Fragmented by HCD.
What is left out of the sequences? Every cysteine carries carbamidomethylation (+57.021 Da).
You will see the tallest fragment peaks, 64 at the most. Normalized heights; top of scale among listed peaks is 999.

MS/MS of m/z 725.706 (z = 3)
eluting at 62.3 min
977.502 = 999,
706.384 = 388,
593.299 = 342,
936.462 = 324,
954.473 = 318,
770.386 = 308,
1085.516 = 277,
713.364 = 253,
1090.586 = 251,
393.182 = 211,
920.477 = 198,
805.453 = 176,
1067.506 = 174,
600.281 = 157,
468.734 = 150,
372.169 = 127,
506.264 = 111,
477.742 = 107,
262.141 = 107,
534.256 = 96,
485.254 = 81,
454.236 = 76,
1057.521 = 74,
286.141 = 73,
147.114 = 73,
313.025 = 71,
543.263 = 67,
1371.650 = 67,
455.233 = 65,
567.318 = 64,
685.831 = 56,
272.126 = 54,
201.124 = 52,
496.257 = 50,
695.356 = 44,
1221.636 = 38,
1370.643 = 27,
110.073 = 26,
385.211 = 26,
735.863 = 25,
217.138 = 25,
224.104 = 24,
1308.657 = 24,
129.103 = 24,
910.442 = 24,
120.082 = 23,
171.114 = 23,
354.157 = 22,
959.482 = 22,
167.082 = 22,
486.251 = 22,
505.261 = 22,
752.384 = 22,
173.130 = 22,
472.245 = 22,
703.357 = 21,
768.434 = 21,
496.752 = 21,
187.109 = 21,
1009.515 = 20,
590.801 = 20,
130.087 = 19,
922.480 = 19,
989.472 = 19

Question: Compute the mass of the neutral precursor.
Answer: The neutral mass is 2174.096 Da, from (m/z − 1.00728) × 3.

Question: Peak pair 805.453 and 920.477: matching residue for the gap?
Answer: Gap: 115.024 | Match: aspartate (D) | Residue mass: 115.027

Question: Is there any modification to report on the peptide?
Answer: No, none.

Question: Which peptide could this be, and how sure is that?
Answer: SFHIDLGPSMLGDVLSIMDK [99%]

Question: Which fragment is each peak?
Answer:
m/z 977.50: y9
m/z 706.38: y6
m/z 593.30: y5
m/z 936.46: b9-H2O
m/z 954.47: b9
m/z 770.39: b7
m/z 1085.52: b10
m/z 713.36: b6
m/z 1090.59: y10
m/z 393.18: y3
m/z 920.48: y8
m/z 805.45: y7
m/z 1067.51: b10-H2O
m/z 600.28: b5
m/z 468.73: b9-H2O^2+
m/z 372.17: b3
m/z 506.26: y4
m/z 477.74: b9^2+
m/z 262.14: y2
m/z 534.26: b10-H2O^2+
m/z 485.25: b4
m/z 1057.52: a10
m/z 286.14: internal DLG
m/z 147.11: y1
m/z 543.26: b10^2+
m/z 685.83: b13^2+
m/z 272.13: internal GDV
m/z 201.12: internal LS
m/z 695.36: b6-H2O
m/z 1221.64: y11
m/z 1370.64: b13
m/z 110.07: immonium H
m/z 385.21: internal LGDV
m/z 1308.66: y12
m/z 129.10: y1-H2O
m/z 120.08: immonium F
m/z 171.11: internal LG
m/z 354.16: b3-H2O
m/z 959.48: y9-H2O
m/z 752.38: b7-H2O
m/z 173.13: internal LS-CO
m/z 703.36: y13^2+
m/z 590.80: b11-H2O^2+
m/z 130.09: y1-NH3

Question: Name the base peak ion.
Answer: That's y9 at m/z 977.502, in other words the last 9 residues (GDVLSIMDK), charge 1+.

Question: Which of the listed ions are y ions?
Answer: y1, y2, y3, y4, y5, y6, y7, y8, y9, y10, y11, y12 and y13.

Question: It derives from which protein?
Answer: Cdc42 effector protein 4 (CDC42EP4, Q9H3Q1), residues 208 to 227.